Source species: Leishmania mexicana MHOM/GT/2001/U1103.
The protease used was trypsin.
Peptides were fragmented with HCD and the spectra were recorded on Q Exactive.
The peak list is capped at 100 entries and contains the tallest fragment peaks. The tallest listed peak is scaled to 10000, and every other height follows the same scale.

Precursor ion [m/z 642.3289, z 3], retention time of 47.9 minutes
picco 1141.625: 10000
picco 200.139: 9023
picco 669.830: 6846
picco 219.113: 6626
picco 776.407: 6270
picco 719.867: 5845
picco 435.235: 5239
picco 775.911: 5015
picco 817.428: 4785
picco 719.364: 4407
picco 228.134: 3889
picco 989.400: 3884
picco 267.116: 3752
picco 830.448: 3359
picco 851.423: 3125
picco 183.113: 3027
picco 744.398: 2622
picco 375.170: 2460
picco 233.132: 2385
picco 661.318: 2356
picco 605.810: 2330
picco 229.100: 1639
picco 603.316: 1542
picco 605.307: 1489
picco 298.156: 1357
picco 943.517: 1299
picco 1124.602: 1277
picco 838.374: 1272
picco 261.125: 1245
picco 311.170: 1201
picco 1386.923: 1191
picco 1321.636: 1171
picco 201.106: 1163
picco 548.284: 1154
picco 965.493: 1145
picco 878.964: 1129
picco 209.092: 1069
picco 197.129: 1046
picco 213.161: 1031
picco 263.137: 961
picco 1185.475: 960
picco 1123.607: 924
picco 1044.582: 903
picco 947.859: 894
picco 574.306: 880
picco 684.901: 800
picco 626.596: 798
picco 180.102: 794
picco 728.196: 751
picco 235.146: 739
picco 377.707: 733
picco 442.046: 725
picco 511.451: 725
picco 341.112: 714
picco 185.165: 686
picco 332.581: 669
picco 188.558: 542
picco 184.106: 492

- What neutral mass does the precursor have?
  Applying (m/z − 1.00728) × 3 yields 1923.965 Da.

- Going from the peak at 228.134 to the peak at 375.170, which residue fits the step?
  gap=147.036; residue=methionine (M) with oxidation; residue mass=147.035

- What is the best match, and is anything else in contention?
  NLM[+15.9949]LVENNLNYRPYR (prob. 99%)

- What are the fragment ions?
  a2 200.14 | b2 228.13 | b3-CH4SO 311.17 | b3 375.17 | y5++ 377.71 | y3 435.24 | y8++ 548.28 | y4-NH3 574.31 | y9++ 605.31 | y10-NH3++ 661.32 | y10++ 669.83 | y11++ 719.36 | y11++ 13C 719.87 | y12++ 775.91 | y12++ 13C 776.41 | y6-NH3 851.42 | y10-NH3 1321.64

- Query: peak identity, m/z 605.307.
  The annotation at m/z 605.307 is y9++, which stands for the last 9 residues (NNLNYRPYR), charge 2+.